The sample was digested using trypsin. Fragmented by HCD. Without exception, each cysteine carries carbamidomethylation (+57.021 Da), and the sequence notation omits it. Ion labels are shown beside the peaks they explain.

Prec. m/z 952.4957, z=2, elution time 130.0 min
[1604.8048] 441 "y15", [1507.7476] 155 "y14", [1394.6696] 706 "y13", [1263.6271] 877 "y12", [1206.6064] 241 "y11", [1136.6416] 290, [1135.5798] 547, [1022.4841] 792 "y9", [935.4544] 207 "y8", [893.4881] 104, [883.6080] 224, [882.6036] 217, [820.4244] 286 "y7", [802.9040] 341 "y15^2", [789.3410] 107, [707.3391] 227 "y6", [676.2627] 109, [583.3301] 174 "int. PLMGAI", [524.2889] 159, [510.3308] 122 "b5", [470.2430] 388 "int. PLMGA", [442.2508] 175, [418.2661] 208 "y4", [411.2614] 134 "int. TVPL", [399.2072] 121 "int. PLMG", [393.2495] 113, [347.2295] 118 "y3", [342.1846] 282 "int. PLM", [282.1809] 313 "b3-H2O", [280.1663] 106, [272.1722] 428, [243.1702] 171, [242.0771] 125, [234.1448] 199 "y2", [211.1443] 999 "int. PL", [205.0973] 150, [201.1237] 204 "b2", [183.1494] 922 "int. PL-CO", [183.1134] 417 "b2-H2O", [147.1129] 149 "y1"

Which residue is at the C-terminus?
That is lysine (K).

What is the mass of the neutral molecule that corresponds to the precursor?
1902.977 Da, i.e. (m/z − 1.00728) × 2.

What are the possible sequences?
VTVPLMGAISDLCEALSK [99%]

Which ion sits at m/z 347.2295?
Ion y3 is the peak at m/z 347.2295: the last 3 residues (LSK), charge 1+.

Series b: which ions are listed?
b2 and b5.

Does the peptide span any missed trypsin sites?
Zero missed sites.